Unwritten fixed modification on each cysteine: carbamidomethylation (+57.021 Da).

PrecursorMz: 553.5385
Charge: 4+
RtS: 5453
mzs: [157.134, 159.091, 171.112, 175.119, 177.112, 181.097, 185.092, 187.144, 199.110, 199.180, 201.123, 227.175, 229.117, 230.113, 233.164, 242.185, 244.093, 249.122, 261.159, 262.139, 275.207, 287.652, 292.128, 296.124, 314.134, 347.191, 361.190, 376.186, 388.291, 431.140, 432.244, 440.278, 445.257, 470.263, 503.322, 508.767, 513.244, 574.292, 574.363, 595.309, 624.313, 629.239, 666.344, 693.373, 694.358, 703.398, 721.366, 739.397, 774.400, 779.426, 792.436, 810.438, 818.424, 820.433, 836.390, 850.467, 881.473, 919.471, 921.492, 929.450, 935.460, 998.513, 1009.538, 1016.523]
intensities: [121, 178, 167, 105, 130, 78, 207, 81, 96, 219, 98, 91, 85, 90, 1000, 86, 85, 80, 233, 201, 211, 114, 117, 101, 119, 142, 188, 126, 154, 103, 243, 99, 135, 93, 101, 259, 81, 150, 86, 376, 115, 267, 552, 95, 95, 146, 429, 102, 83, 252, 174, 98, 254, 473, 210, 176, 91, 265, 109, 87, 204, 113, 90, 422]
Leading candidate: FLDPPLHEFVPTDEADIKK, 99%
Modifications: none | Formula: C103H155N23O31 | Theoretical neutral mass: 2210.1259 Da | Precursor error: -0.5 ppm | Intensity explained: 47% | Order not fixed by the main ion series: F1-L2, P4-H7, E8-V10, E14-A15
Fragment matches: 233.164 is a2, 820.433 is b7, 721.366 is internal PPLHEF, 1016.523 is y9, 629.239 is internal PTDEAD, 919.471 is y8, 508.767 is y9^2, 818.424 is y7, 261.159 is b2, 275.207 is y2, 792.436 is a7, 388.291 is y3, 703.398 is y6, 445.257 is internal PPLH, 376.186 is b3, 314.134 is internal PTD, 624.313 is internal PLHEF, 998.513 is y9-18, 431.140 is internal DEAD, 503.322 is y4, 296.124 is internal PTD-18, 513.244 is internal HEFV

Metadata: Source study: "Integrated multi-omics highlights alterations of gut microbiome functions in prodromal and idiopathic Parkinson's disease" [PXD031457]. Sample details: organism: human gut metagenome; material: feces. Digested with trypsin. Source instrument: Q Exactive HF.